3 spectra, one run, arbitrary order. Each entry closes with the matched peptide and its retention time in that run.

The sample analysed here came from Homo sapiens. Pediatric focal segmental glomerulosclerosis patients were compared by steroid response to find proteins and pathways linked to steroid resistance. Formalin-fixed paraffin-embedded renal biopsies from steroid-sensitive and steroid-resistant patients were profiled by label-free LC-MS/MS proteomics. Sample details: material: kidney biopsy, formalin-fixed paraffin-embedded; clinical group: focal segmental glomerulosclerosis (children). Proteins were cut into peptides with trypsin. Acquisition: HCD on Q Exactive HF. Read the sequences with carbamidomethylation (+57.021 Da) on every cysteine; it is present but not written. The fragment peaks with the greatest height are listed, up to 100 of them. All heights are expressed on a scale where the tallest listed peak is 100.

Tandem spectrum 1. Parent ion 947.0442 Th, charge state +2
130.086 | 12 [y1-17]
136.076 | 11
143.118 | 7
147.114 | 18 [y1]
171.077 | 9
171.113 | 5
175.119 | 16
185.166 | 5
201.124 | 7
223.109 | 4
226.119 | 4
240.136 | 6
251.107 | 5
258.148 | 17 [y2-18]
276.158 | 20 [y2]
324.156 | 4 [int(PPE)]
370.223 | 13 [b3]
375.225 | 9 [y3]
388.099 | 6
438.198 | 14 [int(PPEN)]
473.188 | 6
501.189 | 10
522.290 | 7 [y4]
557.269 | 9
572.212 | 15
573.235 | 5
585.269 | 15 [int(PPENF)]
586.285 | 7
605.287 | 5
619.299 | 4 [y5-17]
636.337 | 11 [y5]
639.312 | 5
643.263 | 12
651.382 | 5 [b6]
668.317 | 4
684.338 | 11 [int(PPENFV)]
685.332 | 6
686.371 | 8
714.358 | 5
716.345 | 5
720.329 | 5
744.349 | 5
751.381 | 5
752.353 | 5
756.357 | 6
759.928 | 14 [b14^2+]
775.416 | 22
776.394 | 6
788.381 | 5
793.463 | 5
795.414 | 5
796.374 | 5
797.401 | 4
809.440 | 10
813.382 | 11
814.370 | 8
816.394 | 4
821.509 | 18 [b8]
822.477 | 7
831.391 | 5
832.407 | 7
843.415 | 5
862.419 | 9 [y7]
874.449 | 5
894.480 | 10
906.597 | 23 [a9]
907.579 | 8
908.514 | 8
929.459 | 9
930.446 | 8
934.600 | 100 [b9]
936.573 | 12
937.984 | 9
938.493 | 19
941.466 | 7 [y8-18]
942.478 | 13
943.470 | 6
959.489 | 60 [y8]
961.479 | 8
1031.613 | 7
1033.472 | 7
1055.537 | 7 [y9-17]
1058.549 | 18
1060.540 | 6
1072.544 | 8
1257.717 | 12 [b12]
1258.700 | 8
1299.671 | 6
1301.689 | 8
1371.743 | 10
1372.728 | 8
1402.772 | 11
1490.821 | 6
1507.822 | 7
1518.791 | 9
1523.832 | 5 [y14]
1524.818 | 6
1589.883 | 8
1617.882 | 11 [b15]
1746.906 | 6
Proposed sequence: VNRPALGILPPENFVEK
Probability: 99%
Retention time: 41.9 min

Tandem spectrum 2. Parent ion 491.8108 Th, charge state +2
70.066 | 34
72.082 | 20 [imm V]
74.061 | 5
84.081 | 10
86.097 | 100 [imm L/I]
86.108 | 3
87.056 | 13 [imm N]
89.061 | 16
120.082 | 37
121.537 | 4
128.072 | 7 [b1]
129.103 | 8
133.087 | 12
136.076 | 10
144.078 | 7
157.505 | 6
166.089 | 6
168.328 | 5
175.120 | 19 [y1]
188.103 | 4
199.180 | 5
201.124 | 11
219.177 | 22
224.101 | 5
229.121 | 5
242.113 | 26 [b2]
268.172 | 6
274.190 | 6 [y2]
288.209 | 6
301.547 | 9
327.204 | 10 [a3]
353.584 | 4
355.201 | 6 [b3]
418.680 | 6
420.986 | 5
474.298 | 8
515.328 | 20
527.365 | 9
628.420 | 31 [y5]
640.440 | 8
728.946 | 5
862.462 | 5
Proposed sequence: (fo)-VNLLQIVR
Probability: 85%
Retention time: 66.5 min

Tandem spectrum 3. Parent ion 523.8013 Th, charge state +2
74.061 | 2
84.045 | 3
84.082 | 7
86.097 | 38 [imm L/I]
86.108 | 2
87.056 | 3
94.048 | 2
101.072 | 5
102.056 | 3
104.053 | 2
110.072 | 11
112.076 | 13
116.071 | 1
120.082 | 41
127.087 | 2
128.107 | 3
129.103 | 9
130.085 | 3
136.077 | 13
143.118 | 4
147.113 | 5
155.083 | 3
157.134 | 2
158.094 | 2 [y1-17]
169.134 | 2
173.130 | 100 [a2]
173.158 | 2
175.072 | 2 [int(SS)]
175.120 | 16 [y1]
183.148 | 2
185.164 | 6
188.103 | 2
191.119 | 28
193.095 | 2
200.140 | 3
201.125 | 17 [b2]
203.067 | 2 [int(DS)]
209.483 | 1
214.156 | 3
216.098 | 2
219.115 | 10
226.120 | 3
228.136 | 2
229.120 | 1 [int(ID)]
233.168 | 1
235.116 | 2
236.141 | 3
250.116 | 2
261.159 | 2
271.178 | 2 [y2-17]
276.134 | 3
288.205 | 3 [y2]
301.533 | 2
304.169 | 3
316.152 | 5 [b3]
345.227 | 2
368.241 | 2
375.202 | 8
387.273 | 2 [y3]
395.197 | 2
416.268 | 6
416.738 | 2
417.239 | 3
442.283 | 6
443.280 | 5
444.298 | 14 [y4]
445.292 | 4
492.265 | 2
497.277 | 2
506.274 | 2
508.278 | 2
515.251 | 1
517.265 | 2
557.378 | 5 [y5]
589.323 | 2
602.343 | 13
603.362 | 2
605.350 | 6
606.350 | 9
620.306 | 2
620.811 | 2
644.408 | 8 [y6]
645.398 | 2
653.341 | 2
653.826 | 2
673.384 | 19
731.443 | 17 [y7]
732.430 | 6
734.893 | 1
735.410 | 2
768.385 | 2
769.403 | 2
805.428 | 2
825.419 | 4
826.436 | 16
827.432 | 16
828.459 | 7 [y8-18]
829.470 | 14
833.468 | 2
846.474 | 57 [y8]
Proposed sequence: SIDSSLGVLR
Probability: 99%
Retention time: 28.1 min